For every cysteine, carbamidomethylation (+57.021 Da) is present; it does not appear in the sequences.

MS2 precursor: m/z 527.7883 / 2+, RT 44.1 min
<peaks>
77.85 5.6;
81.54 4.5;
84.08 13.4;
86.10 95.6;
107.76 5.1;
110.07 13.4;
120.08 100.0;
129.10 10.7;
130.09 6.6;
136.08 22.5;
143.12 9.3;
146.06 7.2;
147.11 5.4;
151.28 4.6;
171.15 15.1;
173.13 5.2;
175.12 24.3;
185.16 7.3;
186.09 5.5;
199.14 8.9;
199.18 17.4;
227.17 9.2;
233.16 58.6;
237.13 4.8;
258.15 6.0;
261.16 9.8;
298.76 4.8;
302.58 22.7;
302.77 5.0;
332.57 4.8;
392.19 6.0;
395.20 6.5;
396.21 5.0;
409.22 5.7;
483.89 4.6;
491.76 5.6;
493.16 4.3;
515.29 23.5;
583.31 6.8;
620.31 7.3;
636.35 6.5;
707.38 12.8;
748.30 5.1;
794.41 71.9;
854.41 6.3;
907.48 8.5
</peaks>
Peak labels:
imm. L/I: 86.10
imm. F: 120.08
imm. Y: 136.08
y1+: 175.12
internal AN: 186.09
a2+: 233.16
b2+: 261.16
y3-NH3+: 392.19
y3+: 409.22
y5+: 636.35
y6+: 707.38
y7+: 794.41
y8+: 907.48
Proposed peptides:
- FLSANLYAR (very high, 99%)
Precursor error: +1.2 ppm
Bond coverage: 6 of 8
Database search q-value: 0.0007
From protein: Coatomer subunit beta (ASPBRDRAFT_174744, A0A1L9UQ15)
Observed mass: 1053.562 Da

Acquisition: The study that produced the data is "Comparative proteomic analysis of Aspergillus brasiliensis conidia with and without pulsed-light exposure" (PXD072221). Sample species: Aspergillus brasiliensis CBS 101740. Experimental condition: strain: CBS 101740; material: conidia; treatment: untreated control; dose: 0 J/cm2. The digestion used trypsin. The instrument used was Q Exactive HF.